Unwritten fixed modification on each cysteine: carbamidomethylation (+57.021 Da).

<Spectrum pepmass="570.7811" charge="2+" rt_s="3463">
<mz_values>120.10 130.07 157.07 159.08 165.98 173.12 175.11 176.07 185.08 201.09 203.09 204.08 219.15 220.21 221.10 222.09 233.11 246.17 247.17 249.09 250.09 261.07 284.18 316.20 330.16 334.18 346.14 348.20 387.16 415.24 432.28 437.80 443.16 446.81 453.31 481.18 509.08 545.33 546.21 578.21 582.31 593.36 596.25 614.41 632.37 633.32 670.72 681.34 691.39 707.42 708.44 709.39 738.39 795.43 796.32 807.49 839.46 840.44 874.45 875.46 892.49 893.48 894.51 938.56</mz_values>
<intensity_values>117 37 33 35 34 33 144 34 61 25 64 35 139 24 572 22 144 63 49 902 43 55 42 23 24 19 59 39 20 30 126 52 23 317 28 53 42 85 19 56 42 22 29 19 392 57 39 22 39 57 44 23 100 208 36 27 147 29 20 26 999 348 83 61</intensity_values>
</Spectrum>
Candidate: [-17.0265]-QHPYSIWAR - 0.99
Mods: cyclisation to pyroglutamate on the N-terminus
Theoretical neutral mass: 1139.5512 Da
Mass error: -3.1 ppm
Bond coverage: 7 of 8
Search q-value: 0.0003
From protein: Outer membrane protein assembly factor BamD (bamD, A0A147HTL9)
Stretches of unproven order: Q1-H2
Ion assignments: 159.08 imm W, 175.11 y1, 221.10 a2, 246.17 y2, 249.09 b2, 346.14 b3, 415.24 y3-NH3, 432.28 y3, 446.81 y7^2, 545.33 y4, 546.21 y4 isotope, 578.21 b5-H2O, 596.25 b5, 614.41 y5-H2O, 632.37 y5, 633.32 y5 isotope, 681.34 a6, 691.39 b6-H2O, 709.39 b6, 795.43 y6, 796.32 y6 isotope, 874.45 y7-H2O, 875.46 y7-NH3, 892.49 y7, 893.48 y7 isotope

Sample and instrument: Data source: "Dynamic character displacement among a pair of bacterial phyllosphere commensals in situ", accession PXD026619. Species in the dataset: Rhizobium sp. Leaf68 and Sphingomonas sp. Leaf257. The peptides come from proteins digested with trypsin. Instrument: Orbitrap Fusion (fragmentation by HCD). Expect fragment mass errors of up to 0.5 m/z.